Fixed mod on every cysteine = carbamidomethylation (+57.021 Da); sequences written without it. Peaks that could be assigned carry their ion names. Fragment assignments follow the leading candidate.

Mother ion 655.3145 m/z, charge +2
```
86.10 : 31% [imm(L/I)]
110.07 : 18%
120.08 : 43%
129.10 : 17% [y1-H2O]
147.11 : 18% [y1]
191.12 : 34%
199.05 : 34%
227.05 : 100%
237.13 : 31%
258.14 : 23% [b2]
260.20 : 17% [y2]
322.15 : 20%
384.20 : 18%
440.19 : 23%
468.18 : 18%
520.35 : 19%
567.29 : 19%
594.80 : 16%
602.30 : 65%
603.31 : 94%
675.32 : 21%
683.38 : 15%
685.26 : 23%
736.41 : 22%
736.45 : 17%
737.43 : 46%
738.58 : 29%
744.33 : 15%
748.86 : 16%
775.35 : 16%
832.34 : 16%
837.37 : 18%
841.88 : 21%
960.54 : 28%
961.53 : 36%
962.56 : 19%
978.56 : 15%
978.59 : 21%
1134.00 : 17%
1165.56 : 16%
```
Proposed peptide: KEVDGM[Oxidation]GTSEIK
Confidence: 90%
Elemental formula: C53H92N14O22S
Calculated mass: 1308.6231 Da
Precursor mass error: -6.6 ppm
Share of listed intensity explained: 10%
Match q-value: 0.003
From protein: Ryanodine receptor 2 (RYR2, Q92736)
Position in protein: 344-355
Species: Homo sapiens
Order not shown by the fragments: K1-E2, V3-E10

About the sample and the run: Source species: Homo sapiens. Sample conditions: material: induced pluripotent stem cells; strain: 32R1-P32. Proteins were digested with trypsin. Instrument used: TripleTOF 5600.